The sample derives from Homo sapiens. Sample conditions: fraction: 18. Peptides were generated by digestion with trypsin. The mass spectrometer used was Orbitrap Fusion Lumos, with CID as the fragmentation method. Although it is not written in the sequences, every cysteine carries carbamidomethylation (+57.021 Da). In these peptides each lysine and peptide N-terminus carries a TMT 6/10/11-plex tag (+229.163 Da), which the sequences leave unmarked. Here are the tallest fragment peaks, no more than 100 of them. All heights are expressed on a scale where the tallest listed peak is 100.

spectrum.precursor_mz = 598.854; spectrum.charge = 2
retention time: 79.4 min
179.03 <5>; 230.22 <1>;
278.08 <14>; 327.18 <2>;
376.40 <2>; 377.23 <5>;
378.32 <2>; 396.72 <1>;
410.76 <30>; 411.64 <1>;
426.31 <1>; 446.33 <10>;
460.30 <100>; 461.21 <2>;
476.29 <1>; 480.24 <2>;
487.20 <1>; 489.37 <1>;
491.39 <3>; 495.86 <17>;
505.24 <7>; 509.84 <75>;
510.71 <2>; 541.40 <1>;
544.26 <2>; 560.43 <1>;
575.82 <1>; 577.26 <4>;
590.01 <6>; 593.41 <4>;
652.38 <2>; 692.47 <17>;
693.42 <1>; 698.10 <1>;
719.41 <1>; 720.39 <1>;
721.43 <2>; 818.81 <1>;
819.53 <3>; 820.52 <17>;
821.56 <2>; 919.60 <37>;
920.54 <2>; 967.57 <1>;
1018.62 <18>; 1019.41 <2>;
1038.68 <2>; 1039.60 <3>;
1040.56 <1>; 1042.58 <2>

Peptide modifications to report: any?
No reportable modification.

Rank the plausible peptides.
LHIVQVVC
Estimated probability: 0.85

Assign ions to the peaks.
460.30 b(6)++
509.84 b(7)++
919.60 b(6)
410.76 b(5)++
1018.62 b(7)
820.52 b(5)
692.47 b(4)
505.24 y(4)
593.41 b(3)

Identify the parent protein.
Chloride intracellular channel protein 1 (CLIC1, O00299), residues 184 to 191.